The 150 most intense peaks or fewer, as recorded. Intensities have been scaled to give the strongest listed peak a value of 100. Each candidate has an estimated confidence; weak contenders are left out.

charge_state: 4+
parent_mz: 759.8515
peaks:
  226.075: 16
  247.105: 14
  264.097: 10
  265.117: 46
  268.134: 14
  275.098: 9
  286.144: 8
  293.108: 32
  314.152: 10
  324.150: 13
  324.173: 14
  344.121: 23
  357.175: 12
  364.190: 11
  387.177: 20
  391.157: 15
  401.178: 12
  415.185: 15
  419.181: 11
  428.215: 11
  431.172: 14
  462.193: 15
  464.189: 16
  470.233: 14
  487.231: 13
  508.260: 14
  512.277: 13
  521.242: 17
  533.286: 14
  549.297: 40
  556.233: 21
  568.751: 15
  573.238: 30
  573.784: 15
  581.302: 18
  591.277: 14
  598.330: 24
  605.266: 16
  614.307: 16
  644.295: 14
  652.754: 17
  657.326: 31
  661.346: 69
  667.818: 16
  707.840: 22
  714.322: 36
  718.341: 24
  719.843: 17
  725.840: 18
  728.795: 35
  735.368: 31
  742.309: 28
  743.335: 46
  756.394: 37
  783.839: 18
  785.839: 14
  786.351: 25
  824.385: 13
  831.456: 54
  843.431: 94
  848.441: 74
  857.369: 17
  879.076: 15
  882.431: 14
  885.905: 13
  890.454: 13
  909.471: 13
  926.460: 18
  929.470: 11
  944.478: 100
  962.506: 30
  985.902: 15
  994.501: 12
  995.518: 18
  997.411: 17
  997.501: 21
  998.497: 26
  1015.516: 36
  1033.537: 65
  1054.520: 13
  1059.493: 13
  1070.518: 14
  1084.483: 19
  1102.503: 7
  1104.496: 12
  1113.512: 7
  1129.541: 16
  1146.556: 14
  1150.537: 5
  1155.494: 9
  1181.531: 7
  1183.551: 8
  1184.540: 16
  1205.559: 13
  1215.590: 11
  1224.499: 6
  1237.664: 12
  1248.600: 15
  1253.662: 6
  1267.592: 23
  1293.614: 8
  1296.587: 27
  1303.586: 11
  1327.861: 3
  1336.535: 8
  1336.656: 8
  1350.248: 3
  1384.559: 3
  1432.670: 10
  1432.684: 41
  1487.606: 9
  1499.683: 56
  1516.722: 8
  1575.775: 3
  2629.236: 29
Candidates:
  EYNPSAFDSHWLGTPSTMATSASSHLNK - fairly high
Mods: none | Mass error: +1.6 ppm | Matched intensity: 22% | Bonds covered: 7 of 27 | Protein: Glutamine synthetase (Glul, A0ABJ3FL53) | Residues: 113-140 | Measured neutral mass: 3035.377 Da | Order taken from the database: E1-P15, S16-T17, A22-S23, S24-K28
Peak assignments: 598.330 is y5 | 756.394 is y7 | 843.431 is y8 | 944.478 is y9 | 1015.516 is y10 | 508.260 is y10(2+) | 1146.556 is y11 | 573.784 is y11(2+) | 667.818 is y13(2+) | 581.302 is y5-17 | 926.460 is y9-18 | 997.501 is y10-18 | 998.497 is y10-17 | 707.840 is y14-17(2+) | 265.117 is a2

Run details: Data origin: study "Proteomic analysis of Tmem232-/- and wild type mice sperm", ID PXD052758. Sample organism: Mus musculus. Experimental condition: material: sperm from caudal epididymis; time: 8 weeks old; multiplexed genotypes: Tmem232 knockout and wild type. Digestion was done with trypsin. The data come from timsTOF Pro. Fragment m/z values are singly charged equivalents where a charge could be assigned, and as recorded otherwise.